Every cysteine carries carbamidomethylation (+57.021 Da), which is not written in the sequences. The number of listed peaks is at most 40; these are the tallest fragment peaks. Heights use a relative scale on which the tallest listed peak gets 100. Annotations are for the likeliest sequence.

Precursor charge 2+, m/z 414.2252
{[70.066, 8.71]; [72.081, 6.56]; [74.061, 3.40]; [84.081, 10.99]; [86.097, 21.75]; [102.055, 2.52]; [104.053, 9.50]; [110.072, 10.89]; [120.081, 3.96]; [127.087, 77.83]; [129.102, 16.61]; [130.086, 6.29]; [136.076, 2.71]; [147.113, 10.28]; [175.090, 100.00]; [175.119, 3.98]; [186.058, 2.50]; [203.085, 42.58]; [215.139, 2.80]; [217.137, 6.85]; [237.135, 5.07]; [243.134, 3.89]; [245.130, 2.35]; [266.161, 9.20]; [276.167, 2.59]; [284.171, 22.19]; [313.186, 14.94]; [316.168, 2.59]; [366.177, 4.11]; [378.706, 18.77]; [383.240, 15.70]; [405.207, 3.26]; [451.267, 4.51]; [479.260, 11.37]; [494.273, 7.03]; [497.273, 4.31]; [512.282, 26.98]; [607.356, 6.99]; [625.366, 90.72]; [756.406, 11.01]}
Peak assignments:
147.11	y1 +K
284.17	y2 +H
383.24	y3 +V
512.28	y4 +E
625.37	y5 +L
313.19	y5++
756.41	y6 +M
378.71	y6++
203.09	b2 +AM
316.17	b3 +L
129.10	y1-H2O
130.09	y1-NH3
266.16	y2-H2O
494.27	y4-H2O
607.36	y5-H2O
175.09	a2
215.14	internal LE-CO
217.14	internal ML-CO
237.14	internal VH
243.13	internal LE
245.13	internal ML
366.18	internal EVH
479.26	internal LEVH
72.08	Imm-V
84.08	Imm-K-NH3
86.10	Imm-L/I
102.06	Imm-E
104.05	Imm-M
110.07	Imm-H
Rank 1: AMLEVHK - firm
Modified residues: none; Elemental formula: C36H62N10O10S; Bonds covered: 6 of 6; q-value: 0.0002; Protein: Kinesin-like protein KIF11 (KIF11, P52732); Protein positions: 558-564

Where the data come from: The origin of the sample is Homo sapiens. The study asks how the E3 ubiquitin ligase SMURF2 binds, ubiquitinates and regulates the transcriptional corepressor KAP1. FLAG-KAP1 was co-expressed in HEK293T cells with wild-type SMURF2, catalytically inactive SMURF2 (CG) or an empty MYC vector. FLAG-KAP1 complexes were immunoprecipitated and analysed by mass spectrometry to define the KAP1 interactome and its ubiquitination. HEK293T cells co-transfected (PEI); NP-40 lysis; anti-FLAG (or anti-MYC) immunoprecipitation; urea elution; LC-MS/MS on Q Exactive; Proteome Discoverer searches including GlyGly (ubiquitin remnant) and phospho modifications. Recorded for this sample: strain: HEK293T; material: cells; genotype: FLAG-KAP1 overexpression. Digestion enzyme: trypsin. Recorded with HCD fragmentation (instrument: Q Exactive).